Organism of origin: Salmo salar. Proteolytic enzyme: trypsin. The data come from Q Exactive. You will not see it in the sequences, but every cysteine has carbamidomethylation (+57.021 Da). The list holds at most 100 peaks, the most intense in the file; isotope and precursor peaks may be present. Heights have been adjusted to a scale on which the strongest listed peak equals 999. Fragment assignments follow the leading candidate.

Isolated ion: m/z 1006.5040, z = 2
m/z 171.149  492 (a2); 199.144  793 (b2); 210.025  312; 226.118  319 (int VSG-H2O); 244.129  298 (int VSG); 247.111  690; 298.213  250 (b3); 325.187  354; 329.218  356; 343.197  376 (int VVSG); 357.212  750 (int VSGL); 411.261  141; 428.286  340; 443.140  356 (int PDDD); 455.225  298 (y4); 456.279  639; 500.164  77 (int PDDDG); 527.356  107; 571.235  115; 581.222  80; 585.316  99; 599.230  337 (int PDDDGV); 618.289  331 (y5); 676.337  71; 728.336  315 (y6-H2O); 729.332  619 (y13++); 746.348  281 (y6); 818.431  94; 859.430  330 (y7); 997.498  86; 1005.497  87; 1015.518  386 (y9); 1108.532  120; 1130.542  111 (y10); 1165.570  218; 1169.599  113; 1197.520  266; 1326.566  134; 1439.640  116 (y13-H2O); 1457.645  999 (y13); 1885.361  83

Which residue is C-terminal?
L/I = leucine or isoleucine.

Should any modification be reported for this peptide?
No modification to report.

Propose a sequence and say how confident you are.
VVVSGLPDDDGVIQYGHEL
Confidence: 99%

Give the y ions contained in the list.
y4, y5, y6, y7, y9, y10 and y13.

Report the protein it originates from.
Complement factor H (cfhl5, A0ABM3CBB4), residues 173 to 191.

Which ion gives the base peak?
At m/z 1457.645: y13, corresponding to the last 13 residues (PDDDGVIQYGHEL), charge 1+.